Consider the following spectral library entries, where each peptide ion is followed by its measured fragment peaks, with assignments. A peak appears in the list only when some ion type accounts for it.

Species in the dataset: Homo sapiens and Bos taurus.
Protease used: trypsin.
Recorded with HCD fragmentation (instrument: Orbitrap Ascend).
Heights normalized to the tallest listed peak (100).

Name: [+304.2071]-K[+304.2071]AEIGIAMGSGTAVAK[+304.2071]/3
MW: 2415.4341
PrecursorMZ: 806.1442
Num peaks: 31
305.212 32 tag ion
451.314 76 y1
469.298 24 b3^2
522.351 92 y2
525.836 27 b4^2
554.355 50 b5^2
610.887 65 b6^2
621.411 54 y3
646.416 100 b7^2
692.456 47 y4
711.922 69 b8^2
740.442 28 b9^2
783.957 26 b10^2
793.491 18 y5
800.129 36 precursor-18^3
803.462 44 b11-18^2
812.481 15 b11^2
850.512 26 y6
853.990 15 b12-18^2
862.982 39 b12^2
863.489 49 b12^2 13C
889.499 33 b13-18^2
889.989 22 b13-17^2
898.504 51 b13^2
937.556 22 y7
948.042 40 b14^2
976.555 19 y8-18
983.578 23 b15^2
994.572 44 y8
1125.618 16 y9
1196.667 19 y10
P(correct): 0.99

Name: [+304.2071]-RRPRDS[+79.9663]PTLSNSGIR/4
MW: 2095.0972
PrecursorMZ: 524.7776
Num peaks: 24
157.107 5 y1-18
158.091 10 y1-17
175.118 39 y1
288.200 7 y2
290.860 15 b4^3
305.212 15 tag ion
329.201 6 b5^3
345.222 9 y3
432.252 22 y4
435.785 4 b4^2
461.308 6 b1
472.760 6 y9^2
500.284 83 precursor-98^4
500.534 100 precursor-98^4 13C
520.524 9 precursor-17^4
527.809 9 b6-98^2
529.271 5 y5-17
546.295 22 y5
616.303 5 y6-17
633.326 31 y6
746.408 12 y7
847.456 9 y8
944.508 20 y9
1013.531 7 y10-98
P(correct): 0.99

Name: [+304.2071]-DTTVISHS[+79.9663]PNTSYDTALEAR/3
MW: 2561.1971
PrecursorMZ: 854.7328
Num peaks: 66
136.075 3 imm(Y)
158.091 5 y1-17
175.118 15 y1
197.102 4 int(SH-28)
207.086 8 int(SH-18)
212.101 3 int(PN)
225.097 9 int(SH)
229.127 3 y2-17
246.155 29 y2
305.062 4 int(HS[+79.9663])
305.212 2 tag ion
375.195 5 y3
392.093 3 int(SHS[+79.9663])
420.238 11 b1
488.279 3 y4
520.784 5 b7-18^2
521.286 8 b2
529.789 4 b7^2
559.314 6 y5
564.300 27 b8-98^2
594.337 2 a3
604.324 7 b3-18
613.287 13 b8^2
622.332 20 b3
660.363 27 y6
669.315 2 y12^2
669.842 2 b10-98^2
693.405 6 a4
703.390 5 b4-18
718.837 3 b10^2
721.399 37 b4
760.355 4 b11-18^2
772.354 8 y14-98^2
772.854 9 y14-98^2 13C
775.388 7 y7
815.871 2 y15-98^2
821.345 3 y14^2
822.075 41 precursor-98^3
822.409 100 precursor-98^3 13C
834.482 29 b5
848.730 4 precursor-18^3
849.062 12 precursor-17^3
864.859 2 y15^2
865.358 3 y15^2 13C
902.930 3 b14-98^2
921.515 22 b6
938.449 9 y8
951.922 2 b14^2
972.473 3 y18-98^2
1025.482 13 y9
1040.556 2 b7-18
1126.529 13 y10
1223.545 3 y11-17
1240.568 6 y11
1241.572 6 y11 13C
1319.612 6 y12-18
1320.607 9 y12-17
1337.623 57 y12
1406.643 13 y13-98
1407.647 13 y13-98 13C
1504.617 2 y13
1505.627 2 y13 13C
1543.699 3 y14-98
1544.701 4 y14-98 13C
1630.730 5 y15-98
1631.739 6 y15-98 13C
P(correct): 0.99